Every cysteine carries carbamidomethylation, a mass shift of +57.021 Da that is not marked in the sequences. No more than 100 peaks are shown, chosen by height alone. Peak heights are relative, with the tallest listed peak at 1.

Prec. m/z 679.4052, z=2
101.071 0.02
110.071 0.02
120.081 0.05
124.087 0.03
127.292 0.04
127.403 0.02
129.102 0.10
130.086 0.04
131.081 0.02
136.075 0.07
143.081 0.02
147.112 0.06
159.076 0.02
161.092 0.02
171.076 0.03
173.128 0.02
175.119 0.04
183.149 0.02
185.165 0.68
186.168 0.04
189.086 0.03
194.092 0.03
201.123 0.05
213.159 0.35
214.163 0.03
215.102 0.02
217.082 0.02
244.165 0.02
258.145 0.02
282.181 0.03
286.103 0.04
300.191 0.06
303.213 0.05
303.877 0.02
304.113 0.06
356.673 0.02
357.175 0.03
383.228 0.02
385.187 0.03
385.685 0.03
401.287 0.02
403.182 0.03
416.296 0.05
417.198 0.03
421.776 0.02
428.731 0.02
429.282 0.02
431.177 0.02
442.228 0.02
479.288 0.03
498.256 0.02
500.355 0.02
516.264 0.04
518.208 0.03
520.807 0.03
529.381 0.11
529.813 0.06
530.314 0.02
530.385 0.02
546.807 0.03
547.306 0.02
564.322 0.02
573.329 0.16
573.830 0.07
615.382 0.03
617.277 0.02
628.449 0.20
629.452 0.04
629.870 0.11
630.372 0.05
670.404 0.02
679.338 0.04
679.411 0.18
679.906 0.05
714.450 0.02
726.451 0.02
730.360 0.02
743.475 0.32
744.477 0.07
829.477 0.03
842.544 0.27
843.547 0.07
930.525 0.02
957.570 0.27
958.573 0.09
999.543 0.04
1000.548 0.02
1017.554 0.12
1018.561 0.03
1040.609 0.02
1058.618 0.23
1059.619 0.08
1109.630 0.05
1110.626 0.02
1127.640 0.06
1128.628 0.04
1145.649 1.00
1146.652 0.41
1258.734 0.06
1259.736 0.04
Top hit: VLSTDVDVILRK (99%)
Chemical formula: C60H108N16O19 | Precursor mass error: -1.3 ppm | Matched intensity: 81% | Backbone bonds with an ion: 11 of 11 | Protein match: Palmitoyl-protein thioesterase ABHD10, mitochondrial (ABHD10, Q9NUJ1) | Location: 264-275 | Organism: Homo sapiens | Measured neutral mass: 1356.796 Da | Order not fixed by the main ion series: none
Interpreted peaks:
1145.649 y10
185.165 a2
1146.652 y10 M+1
213.159 b2
743.475 y6
957.570 y8
842.544 y7
1058.618 y9
628.449 y5
573.329 y10^2
629.870 y11^2
529.381 y4
129.102 y1-H2O
958.573 y8 M+1
1059.619 y9 M+1
744.477 y6 M+1
573.830 y10^2 M+1
843.547 y7 M+1
147.112 y1
304.113 internal STD
1258.734 y11
529.813 y9^2
1127.640 y10-H2O
300.191 b3
416.296 y3
201.123 internal LS
630.372 y11^2 M+1
303.213 y2
186.168 a2 M+1
1128.628 y10-NH3
516.264 b5
286.103 internal STD-H2O
130.086 y1-NH3
629.452 y5 M+1
1259.736 y11 M+1
171.076 internal ST-H2O
403.182 internal STDV
189.086 internal ST
520.807 y9-H2O^2
282.181 b3-H2O
417.198 internal LSTD
479.288 y8^2
214.163 b2 M+1
421.776 y7^2
730.360 b7
670.404 precursor-H2O^2
530.314 y9^2 M+1
383.228 b4-H2O
498.256 b5-H2O
161.092 internal ST-CO
564.322 y10-H2O^2
173.128 internal LS-CO
217.082 internal TD
1040.609 y9-H2O
530.385 y4 M+1
215.102 internal DV
726.451 y6-NH3
431.177 internal TDVD

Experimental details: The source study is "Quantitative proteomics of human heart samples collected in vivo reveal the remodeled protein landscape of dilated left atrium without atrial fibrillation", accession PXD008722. Sampled organism(s): Homo sapiens. Sample conditions: material: right atrium biopsy; clinical group: mitral valve regurgitation; fraction: 1. The proteins underwent trypsin digestion. These are HCD spectra acquired on Q Exactive.